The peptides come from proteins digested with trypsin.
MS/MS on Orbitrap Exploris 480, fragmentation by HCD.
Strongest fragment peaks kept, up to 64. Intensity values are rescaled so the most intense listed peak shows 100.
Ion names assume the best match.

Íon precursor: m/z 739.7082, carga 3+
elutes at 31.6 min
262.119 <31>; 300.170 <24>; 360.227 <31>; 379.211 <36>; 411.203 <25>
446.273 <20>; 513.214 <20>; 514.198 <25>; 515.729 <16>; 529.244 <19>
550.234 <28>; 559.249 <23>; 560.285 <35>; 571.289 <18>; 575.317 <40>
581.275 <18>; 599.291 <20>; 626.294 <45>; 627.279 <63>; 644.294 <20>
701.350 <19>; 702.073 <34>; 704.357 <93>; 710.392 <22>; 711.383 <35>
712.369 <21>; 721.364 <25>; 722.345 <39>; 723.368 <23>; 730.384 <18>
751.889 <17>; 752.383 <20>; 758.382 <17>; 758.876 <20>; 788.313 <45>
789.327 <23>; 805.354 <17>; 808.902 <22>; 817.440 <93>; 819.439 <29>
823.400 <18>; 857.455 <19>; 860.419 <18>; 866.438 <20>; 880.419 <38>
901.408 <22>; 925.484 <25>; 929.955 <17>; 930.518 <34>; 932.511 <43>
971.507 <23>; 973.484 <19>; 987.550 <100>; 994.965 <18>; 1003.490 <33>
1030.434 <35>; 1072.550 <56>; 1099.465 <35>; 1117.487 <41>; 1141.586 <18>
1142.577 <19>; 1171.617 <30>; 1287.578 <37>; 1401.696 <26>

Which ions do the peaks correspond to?
m/z 446.273: y4
m/z 515.729: b10(2+)
m/z 550.234: b11-H2O(2+)
m/z 559.249: b11(2+)
m/z 575.317: y5
m/z 644.294: b13(2+)
m/z 704.357: y6
m/z 788.313: b8
m/z 817.440: y7
m/z 901.408: b9
m/z 929.955: b18(2+)
m/z 930.518: y8
m/z 987.550: y9
m/z 1030.434: b10
m/z 1099.465: b11-H2O
m/z 1117.487: b11
m/z 1287.578: b13

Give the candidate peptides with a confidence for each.
DAGRSDADLESLGLIEESALR
Confidence: probable
Looks chimeric with: VLFVNEDTEVTNFGEHLVR, charge 3, m/z 740.04; its peaks: b3 360.227, y6 710.392, y8 971.507, y9 1072.550, y10 1171.617